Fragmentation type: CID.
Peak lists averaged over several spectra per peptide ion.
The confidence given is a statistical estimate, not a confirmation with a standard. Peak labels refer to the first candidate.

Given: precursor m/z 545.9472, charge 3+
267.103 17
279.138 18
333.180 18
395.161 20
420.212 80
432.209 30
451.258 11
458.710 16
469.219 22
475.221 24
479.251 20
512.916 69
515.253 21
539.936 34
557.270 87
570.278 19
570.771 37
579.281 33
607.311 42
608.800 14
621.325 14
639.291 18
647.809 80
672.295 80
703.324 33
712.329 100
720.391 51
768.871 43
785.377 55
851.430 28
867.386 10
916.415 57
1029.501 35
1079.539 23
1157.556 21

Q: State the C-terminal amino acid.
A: It is arginine (R).

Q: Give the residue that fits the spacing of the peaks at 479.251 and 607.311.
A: Gap of 128.060 observed, consistent with residue mass 128.059 for glutamine (Q).

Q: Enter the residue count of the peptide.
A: 14 amino acid residues.

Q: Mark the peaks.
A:
712.329,y12++
557.270,y5
672.295,y6
647.809,y11++
420.212,y4
512.916,y13+++
916.415,y8
785.377,y7
720.391,b6
768.871,y13++
607.311,b5
570.771,y10-NH3++
1029.501,y9
539.936,precursor-H2O+++
579.281,y10++
703.324,y12-H2O++
432.209,y11+++
851.430,b7
475.221,y12+++
1079.539,b9
515.253,y9++
1157.556,y10
479.251,b4
395.161,int. EHQ
570.278,y10-H2O++
639.291,y11-NH3++
279.138,y5++
333.180,y3
267.103,int. EH
458.710,y8++
608.800,b10++
451.258,a4

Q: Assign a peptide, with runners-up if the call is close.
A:
  VLEHQIMLDHSTGR	0.99